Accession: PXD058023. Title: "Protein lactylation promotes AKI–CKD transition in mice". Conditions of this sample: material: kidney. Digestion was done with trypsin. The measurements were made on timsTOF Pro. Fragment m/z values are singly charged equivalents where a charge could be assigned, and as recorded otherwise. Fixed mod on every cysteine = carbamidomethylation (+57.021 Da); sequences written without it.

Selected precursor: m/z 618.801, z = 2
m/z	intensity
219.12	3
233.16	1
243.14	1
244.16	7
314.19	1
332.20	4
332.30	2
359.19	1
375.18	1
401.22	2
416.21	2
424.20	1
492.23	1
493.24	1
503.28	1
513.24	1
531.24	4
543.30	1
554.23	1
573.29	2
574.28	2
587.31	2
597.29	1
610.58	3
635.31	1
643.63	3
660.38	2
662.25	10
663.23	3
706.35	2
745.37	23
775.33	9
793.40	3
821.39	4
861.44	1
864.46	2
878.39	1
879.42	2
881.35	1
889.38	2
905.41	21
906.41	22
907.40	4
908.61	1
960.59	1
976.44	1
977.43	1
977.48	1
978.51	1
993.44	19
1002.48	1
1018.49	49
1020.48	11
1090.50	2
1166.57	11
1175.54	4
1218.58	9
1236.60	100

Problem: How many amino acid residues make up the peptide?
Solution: Peptide length = 10 residues.

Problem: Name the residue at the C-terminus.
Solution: Residue: lysine (K).

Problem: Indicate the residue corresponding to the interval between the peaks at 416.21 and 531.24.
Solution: With a residue mass of 115.03, aspartate (D) matches the gap of 115.03.

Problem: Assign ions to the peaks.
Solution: b2 at 219.12, y2 at 244.16, b3 at 332.20, y3 at 359.19, y4 at 416.21, b4 at 492.23, y5-H2O at 513.24, y5 at 531.24, y9-H2O++ at 574.28, b5 at 706.35, y6 at 745.37, b6 at 821.39, b7 at 878.39, y7 at 905.41, y7 isotope at 906.41, b8 at 993.44, y8 at 1018.49, b9 at 1090.50, parent at 1236.60

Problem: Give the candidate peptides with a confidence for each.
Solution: AFLCK[+86.0368]DGDPK
Assignment confidence: 0.90

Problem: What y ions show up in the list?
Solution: y2, y3, y4, y5, y6, y7 and y8.